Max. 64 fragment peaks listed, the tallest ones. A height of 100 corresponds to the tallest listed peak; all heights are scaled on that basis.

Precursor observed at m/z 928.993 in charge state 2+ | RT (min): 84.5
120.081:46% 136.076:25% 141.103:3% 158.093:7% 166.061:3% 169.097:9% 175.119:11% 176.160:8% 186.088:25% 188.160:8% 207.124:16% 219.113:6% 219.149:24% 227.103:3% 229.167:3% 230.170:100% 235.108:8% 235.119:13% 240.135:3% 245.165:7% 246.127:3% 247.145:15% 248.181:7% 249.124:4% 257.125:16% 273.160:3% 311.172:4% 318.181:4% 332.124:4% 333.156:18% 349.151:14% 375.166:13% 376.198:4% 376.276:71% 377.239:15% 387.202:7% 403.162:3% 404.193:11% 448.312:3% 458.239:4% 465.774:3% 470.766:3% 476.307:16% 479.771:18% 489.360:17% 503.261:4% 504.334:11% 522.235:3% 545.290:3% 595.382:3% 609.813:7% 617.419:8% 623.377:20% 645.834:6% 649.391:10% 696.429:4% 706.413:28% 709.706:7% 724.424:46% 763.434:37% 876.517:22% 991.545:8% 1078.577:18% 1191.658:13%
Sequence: VFANAYLSDLGGC[+57.0215]IK[+229.1629] [99%]
Mods: carbamidomethylation on C13 and a TMT 6/10/11-plex tag on K15
Intensity explained: 58%
Bond coverage: 12 of 14
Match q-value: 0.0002
Organism: Mus musculus
Neutral mass: 1855.971 Da
Stretches of unproven order: V1-F2, N4-A5
Peak annotations: 376.28 = y1, 489.36 = y2, 649.39 = y3, 706.41 = y4, 763.43 = y5, 876.52 = y6, 991.55 = y7, 1078.58 = y8, 1191.66 = y9, 247.15 = b2, 318.18 = b3, 503.26 = b5, 219.15 = a2, 257.13 = int. ANA, 333.16 = int. FAN, 349.15 = int. NAY, 404.19 = int. FANA, 120.08 = Imm-F, 136.08 = Imm-Y, 230.17 = cleaved tag

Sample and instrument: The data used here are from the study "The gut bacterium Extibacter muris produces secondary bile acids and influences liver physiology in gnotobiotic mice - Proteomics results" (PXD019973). Sample: Mus musculus. The sample: material: liver. Protease for the digest: trypsin. Acquisition was done on Q Exactive HF.